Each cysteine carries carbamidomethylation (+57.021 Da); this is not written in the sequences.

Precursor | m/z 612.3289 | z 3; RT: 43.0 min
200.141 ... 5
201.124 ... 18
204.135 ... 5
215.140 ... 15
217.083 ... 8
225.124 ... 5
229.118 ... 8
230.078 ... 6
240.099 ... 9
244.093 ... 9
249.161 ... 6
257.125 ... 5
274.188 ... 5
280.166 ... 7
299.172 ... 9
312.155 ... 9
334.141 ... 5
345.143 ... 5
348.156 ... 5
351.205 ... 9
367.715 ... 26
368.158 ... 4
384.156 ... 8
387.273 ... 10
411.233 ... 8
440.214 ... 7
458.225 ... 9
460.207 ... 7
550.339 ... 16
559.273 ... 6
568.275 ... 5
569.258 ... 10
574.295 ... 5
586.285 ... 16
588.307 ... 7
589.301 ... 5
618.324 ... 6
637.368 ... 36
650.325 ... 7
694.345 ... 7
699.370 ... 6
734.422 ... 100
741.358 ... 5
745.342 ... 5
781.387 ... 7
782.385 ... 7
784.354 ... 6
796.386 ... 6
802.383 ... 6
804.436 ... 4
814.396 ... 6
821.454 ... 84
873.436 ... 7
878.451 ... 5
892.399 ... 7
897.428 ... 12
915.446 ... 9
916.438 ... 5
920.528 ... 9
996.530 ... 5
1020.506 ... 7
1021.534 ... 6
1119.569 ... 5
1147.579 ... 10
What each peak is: 274.188 [y2] | 387.273 [y3] | 550.339 [y4] | 637.368 [y5] | 734.422 [y6] | 367.715 [y6^2] | 821.454 [y7] | 411.233 [y7^2] | 920.528 [y8] | 201.124 [b2] | 458.225 [b4] | 586.285 [b5] | 699.370 [b6] | 814.396 [b7] | 915.446 [b8] | 1119.569 [y10-17] | 312.155 [b3-18] | 440.214 [b4-18] | 568.275 [b5-18] | 569.258 [b5-17] | 796.386 [b7-18] | 897.428 [b8-18] | 217.083 [internal SE] | 229.118 [internal LD] | 257.125 [internal QQ] | 345.143 [internal SEQ] | 348.156 [internal PSY]
Candidate: LSEQQLDTVSPSYIVR 90%
Formula: C80H131N21O28 | Theoretical neutral mass: 1833.9472 Da | Share of listed intensity explained: 64% | Protein's organism: Galleria mellonella | Observed mass: 1833.965 Da | Termini: one end was not made by the enzyme | Order not fixed by the main ion series: L1-S2, E3-Q4, V15-R16

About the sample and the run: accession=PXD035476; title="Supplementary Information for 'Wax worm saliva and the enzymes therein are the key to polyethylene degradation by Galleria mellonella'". The sample was obtained from Galleria mellonella. The sample: material: saliva; time: larva; medium: beeswax. The digesting enzyme was trypsin. The experiment used Q Exactive HF as its mass spectrometer.